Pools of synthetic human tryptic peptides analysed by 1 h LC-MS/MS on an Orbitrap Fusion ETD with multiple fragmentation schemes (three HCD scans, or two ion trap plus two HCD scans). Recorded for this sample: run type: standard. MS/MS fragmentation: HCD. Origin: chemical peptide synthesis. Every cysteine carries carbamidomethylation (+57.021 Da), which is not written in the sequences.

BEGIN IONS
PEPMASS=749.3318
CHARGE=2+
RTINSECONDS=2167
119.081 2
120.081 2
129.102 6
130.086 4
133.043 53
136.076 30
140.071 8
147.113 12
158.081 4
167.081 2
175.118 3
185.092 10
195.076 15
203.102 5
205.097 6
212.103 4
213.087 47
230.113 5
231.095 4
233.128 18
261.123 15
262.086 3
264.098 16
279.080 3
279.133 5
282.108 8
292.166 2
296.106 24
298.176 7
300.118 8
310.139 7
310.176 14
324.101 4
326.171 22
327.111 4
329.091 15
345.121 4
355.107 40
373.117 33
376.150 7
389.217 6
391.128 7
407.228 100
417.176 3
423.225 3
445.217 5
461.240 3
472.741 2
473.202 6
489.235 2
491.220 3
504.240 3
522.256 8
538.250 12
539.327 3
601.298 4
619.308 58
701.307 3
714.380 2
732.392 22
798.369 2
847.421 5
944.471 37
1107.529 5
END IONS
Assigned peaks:
  129.102 y1-18
  130.086 y1-17
  133.043 imm C(cam)
  136.076 imm Y
  147.113 y1
  203.102 a2
  213.087 b2-18
  231.095 b2
  233.128 int YP-28
  261.123 int YP
  262.086 int TC
  292.166 y2-18
  296.106 int CY-28
  310.139 int PDP
  310.176 y2
  324.101 int CY
  326.171 int PDI
  373.117 b3-18
  376.150 int YPD
  389.217 y3-18
  391.128 b3
  407.228 y3
  423.225 int PDIP
  472.741 y8^2+
  473.202 int PDPY
  489.235 int YPDI
  504.240 y4-18
  522.256 y4
  538.250 int PDIPD
  601.298 y5-18
  619.308 y5
  714.380 y6-18
  732.392 y6
  847.421 y7
  944.471 y8
  1107.529 y9
Rank 1: ETCYPDIPDPYK
Confidence: 0.99
PTMs: only the fixed ones | Formula: C67H96N14O23S | Matched intensity: 76% | Bonds covered: 10 of 11 | Order not shown by the fragments: E1-T2